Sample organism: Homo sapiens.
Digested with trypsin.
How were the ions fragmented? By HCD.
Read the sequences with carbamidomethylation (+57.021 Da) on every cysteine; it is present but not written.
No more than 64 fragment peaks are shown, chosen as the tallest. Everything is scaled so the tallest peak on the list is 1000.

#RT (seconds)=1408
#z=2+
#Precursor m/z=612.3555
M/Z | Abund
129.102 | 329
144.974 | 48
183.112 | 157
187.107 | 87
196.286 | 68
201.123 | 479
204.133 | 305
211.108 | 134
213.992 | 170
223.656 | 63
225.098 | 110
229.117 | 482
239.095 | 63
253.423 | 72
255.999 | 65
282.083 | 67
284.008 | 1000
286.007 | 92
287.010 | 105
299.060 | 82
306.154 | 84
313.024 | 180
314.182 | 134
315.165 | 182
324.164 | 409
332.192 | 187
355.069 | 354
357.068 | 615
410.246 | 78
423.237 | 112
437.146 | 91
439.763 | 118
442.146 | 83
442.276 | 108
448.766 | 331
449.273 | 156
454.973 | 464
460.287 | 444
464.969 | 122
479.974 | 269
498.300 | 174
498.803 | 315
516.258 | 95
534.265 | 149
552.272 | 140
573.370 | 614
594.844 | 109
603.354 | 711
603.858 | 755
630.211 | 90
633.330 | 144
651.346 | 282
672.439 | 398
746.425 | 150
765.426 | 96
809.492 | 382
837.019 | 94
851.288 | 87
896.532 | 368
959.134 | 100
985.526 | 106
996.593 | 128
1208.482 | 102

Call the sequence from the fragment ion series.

The 2+ precursor ion, m/z 612.3555, has neutral mass 1222.696 Da.

From a start of water plus a proton (19.018), the y ions read from the C-terminal end:
y2 204.133: +185.115 = a gap that may be G + K (this step gives no order)
y3 332.192: +128.059 = Q
y4 460.287: +128.095 = K
y5 573.370: +113.083 = L/I
y6 672.439: +99.069 = V
y7 809.492: +137.053 = H
y8 896.532: +87.040 = S
Gap from the last y ion to MH+: 327.17 = unidentified residues

b-ion ladder, read starting at the N-terminus, from a single proton (1.007):
b2 229.117: +228.110 = a gap that may be D + L/I, or E + V, or M + P (this step gives no order)
b ion 552.272: +323.155 = a gap that may be H + W (this step gives no order)
b ion 651.346: +99.074 = V

Given the precursor mass, the b ion at 229.117 and the y ion at 896.532 break bonds that are 99.06 apart: V

Reading, N- to C-terminus: {228.110}VSHVLKQ{185.115} (unresolved stretches are given as masses). Read L as L or I.

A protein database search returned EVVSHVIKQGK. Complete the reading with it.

EV accounts for the 228.110 gap (calc. 228.111).
GK accounts for the 185.115 gap (calc. 185.116).
The whole peptide comes to 1222.703 Da, against 1222.696 measured.

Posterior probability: 0.99
Peak annotations:
precursor-H2O 2+ isotope	603.858
precursor-H2O 2+	603.354
y5	573.370
b2	229.117
a2	201.123
y4	460.287
int VSH	324.164
y6	672.439
y7	809.492
y8	896.532
y8 2+	448.766
y1-H2O	129.102
y2	204.133
b6	651.346
y3	332.192
y3-NH3	315.165
y9 2+	498.300
b7-H2O	746.425
b5-H2O	534.265
b6-H2O	633.330
b5	552.272
b2-H2O	211.108
y3-H2O	314.182
y8-H2O 2+	439.763
int SH	225.098
y4-H2O	442.276
y2-NH3	187.107
int VSH-H2O	306.154